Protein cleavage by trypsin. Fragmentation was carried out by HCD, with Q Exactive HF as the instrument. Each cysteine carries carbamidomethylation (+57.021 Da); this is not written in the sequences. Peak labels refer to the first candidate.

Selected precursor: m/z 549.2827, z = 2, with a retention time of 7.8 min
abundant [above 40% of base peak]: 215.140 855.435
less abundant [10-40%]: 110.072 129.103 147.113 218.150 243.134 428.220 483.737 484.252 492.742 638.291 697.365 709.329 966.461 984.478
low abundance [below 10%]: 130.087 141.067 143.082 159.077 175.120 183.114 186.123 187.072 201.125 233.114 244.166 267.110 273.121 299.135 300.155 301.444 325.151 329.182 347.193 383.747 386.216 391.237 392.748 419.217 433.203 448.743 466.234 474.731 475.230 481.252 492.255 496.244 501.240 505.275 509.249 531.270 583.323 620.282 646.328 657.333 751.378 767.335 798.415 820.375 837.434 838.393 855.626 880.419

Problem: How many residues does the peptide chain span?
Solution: Length: 10 residues.

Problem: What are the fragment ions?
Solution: 855.44 y8, 215.14 a2, 243.13 b2, 484.25 y4, 984.48 y9, 129.10 y1-H2O, 147.11 y1, 483.74 y9-H2O++, 428.22 y8++, 697.37 y6, 218.15 y2, 966.46 y9-H2O, 492.74 y9++, 110.07 Imm-H, 347.19 y3, 583.32 y5, 798.42 y7, 267.11 internal HE, 130.09 y1-NH3, 329.18 y3-H2O, 159.08 internal GT, 201.13 y2-NH3, 300.16 b3, 880.42 b8, 419.22 y8-H2O++, 273.12 internal GTN, 187.07 internal EG, 751.38 b7, 141.07 internal GT-H2O

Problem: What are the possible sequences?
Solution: LEGTNVHEAK
ID confidence: 0.99

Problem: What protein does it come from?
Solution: Succinate--CoA ligase [GDP-forming] subunit beta, mitochondrial (suclg2, F1R7X5), residues 393 to 402.

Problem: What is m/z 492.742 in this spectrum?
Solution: Ion y9++ is the peak at m/z 492.742: the last 9 residues (EGTNVHEAK), charge 2+.